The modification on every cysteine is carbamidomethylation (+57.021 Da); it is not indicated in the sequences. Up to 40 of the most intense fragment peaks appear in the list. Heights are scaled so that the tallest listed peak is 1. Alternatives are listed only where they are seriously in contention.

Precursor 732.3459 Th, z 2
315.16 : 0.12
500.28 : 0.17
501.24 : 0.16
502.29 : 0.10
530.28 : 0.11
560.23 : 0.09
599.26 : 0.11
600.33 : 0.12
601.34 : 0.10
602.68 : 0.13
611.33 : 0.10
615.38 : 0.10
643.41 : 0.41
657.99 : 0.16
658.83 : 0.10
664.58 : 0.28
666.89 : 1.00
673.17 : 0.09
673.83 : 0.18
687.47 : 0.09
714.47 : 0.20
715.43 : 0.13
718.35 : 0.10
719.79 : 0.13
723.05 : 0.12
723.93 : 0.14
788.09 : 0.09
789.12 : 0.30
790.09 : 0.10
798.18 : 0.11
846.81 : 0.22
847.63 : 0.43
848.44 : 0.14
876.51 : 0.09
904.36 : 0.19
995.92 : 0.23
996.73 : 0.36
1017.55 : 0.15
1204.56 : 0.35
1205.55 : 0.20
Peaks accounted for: 666.89 = b12++, 847.63 = b8, 1204.56 = b11, 789.12 = y7, 1205.55 = b11 iso1, 904.36 = y8, 1017.55 = y9, 848.44 = b8 iso1, 600.33 = y5-NH3, 599.26 = y5-H2O, 718.35 = y6, 790.09 = y7 iso1, 560.23 = b5
Proposed peptides:
1) M(+15.99)ADLLDATHGYQL (99%)
Modified residues: oxidation on M1
Monoisotopic mass: 1462.6762 Da
Share of listed intensity explained: 44%
Bonds covered: 7 of 12
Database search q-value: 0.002
Protein: tRNA-2-methylthio-N(6)-dimethylallyladenosine synthase (miaB, P0AEI3)
Neutral mass: 1462.677 Da
Specificity: one end was not made by the enzyme
Residues whose order the peaks leave open: M1-L4, H9-Y11

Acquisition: Species of origin: Escherichia coli. Conditions of this sample: method: C18 nanoLC, Orbitrap Fusion Lumos, positive mode, DDA CID. enzyme=trypsin. Frag. method: CID. MS2 resolution: low (0.5 m/z tolerance).